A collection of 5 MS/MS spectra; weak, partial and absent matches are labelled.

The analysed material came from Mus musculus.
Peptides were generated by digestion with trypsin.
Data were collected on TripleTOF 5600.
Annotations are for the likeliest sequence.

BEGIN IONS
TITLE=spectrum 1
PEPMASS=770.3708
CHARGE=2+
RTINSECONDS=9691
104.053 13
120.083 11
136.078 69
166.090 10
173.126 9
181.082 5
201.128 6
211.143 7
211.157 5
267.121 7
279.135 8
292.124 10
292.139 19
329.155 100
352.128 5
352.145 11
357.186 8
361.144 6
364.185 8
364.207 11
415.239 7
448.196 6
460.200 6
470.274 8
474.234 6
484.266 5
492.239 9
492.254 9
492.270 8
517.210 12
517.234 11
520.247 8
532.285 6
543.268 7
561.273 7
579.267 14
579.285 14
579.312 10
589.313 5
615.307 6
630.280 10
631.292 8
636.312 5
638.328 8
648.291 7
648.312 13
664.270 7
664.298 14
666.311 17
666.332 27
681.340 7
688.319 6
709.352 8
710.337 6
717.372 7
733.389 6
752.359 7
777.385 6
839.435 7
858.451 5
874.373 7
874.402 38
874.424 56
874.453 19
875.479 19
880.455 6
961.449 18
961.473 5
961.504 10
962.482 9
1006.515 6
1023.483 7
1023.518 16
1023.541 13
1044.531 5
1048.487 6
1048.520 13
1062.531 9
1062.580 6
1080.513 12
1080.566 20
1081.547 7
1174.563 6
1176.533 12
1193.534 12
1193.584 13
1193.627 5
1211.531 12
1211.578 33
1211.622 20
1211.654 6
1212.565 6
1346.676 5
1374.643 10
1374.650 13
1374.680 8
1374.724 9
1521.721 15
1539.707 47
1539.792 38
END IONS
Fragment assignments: 717.372 = y5+ | 961.504 = y7+ | 1048.520 = y8+ | 1211.578 = y9+ | 329.155 = b3+ | 1023.483 = b9+ | 1193.584 = y9-H2O+ | 543.268 = int(EAWR) | 104.053 = immonium M | 136.078 = immonium Y | 1212.565 = y9+ isotope
Putative peptide: EAQYSMLEAWRR
Posterior probability: 90%
Alternative assignments: none in contention

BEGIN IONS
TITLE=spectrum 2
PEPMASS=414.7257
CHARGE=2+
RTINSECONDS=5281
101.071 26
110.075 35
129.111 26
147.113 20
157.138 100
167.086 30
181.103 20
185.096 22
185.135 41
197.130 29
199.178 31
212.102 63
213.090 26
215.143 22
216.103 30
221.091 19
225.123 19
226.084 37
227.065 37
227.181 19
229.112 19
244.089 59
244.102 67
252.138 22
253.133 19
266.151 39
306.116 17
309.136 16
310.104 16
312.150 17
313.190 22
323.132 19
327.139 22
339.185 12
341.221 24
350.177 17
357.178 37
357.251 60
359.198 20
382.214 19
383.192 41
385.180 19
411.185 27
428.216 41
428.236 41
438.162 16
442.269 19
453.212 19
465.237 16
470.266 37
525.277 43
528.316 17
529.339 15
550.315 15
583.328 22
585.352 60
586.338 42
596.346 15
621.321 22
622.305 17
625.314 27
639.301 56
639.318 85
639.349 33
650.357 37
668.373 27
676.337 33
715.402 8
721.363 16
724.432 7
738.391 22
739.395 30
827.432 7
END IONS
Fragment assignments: 147.113 = y1+ | 585.352 = y5+ | 244.102 = b2+ | 357.178 = b3+ | 339.185 = b3-H2O+
Putative peptide: GWLPMPK
Posterior probability: 60%
Alternative assignments: none in contention

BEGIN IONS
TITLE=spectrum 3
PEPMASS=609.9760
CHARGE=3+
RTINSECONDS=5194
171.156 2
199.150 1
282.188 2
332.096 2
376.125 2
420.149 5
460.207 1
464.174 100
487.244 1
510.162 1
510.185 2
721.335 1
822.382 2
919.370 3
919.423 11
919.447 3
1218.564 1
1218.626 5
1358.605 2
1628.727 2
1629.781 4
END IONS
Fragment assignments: no assignments
Putative peptide: VEQIETQVASEAATVPR
Posterior probability: 60%
Alternative assignments: none in contention

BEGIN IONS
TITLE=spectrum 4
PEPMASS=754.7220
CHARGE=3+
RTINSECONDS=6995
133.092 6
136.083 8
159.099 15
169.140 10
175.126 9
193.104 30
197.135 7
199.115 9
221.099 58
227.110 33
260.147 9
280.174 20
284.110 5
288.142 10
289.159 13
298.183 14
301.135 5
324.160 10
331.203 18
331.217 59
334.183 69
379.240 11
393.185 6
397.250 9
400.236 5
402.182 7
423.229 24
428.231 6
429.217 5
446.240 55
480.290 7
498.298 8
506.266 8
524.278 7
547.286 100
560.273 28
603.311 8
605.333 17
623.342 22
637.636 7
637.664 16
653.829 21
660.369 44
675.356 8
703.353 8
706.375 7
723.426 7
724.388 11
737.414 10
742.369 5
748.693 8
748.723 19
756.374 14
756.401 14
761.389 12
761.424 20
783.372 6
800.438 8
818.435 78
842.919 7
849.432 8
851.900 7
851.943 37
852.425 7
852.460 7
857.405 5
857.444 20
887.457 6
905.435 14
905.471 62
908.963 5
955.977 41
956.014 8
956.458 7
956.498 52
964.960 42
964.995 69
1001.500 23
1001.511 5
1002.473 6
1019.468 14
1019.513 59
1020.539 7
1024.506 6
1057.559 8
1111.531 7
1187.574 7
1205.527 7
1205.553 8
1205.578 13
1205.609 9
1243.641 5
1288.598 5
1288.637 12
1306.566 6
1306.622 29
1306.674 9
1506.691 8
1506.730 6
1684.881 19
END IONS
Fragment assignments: no assignments
Putative peptide: no confident match

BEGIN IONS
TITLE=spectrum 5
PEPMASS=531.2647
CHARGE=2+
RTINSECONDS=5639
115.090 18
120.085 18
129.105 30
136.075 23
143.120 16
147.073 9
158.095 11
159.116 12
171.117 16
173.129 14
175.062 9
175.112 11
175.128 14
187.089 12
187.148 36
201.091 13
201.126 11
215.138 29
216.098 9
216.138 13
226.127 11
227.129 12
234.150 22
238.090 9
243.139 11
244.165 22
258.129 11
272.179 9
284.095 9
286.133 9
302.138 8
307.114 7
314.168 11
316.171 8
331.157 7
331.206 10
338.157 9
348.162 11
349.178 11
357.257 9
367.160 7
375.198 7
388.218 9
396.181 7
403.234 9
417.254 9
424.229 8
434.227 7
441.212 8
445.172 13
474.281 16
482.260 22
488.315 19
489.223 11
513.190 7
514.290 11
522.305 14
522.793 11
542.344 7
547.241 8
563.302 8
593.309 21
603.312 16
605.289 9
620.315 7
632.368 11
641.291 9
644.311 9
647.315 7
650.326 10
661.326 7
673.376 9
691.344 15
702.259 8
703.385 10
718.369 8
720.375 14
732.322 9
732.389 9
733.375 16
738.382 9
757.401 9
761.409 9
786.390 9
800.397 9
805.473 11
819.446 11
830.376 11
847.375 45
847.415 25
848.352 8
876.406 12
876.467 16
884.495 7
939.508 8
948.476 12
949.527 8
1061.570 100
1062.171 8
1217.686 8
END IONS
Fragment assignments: no assignments
Putative peptide: none found